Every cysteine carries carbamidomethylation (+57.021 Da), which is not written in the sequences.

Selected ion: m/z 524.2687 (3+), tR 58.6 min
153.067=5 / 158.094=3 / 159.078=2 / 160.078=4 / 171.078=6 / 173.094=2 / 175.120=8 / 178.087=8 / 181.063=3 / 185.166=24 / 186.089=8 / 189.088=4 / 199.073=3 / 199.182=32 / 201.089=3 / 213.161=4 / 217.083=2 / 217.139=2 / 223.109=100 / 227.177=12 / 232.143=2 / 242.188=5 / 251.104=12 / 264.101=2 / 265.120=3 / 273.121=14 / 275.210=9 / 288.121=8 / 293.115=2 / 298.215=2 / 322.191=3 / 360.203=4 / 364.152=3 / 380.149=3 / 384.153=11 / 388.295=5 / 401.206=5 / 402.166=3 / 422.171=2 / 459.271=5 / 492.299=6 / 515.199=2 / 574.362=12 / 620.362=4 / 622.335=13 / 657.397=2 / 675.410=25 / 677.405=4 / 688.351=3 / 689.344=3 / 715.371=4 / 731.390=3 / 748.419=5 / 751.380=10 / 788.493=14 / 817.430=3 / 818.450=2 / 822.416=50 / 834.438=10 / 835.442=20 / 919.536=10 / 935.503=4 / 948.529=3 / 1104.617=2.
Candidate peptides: {"SYESGQMLTGELKK": 0.99}
PTMs: none | Theoretical neutral mass: 1569.7709 Da | Bond coverage: 9 of 13 | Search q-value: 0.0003 | Protein match: Tryptophan--tRNA ligase, cytoplasmic (A0A8R1WEP8) | Location: 351-364 | Taxon: Bombyx mori | Residues the ladder does not order: S1-Y2, G5-Q6, G10-E11
Labelled peaks:
275.21 → y2
388.30 → y3
574.36 → y5
675.41 → y6
788.49 → y7
919.54 → y8
1104.62 → y10
251.10 → b2
380.15 → b3
657.40 → y6-H2O
223.11 → a2
273.12 → internal SGQ
288.12 → internal TGE
401.21 → internal LTGE
402.17 → internal ESGQ

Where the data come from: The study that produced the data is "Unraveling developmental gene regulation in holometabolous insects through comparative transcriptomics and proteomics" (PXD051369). The sample under study is from Bombyx mori. Digestion protease: trypsin. Instrument: Orbitrap Exploris 480 (fragmentation by HCD).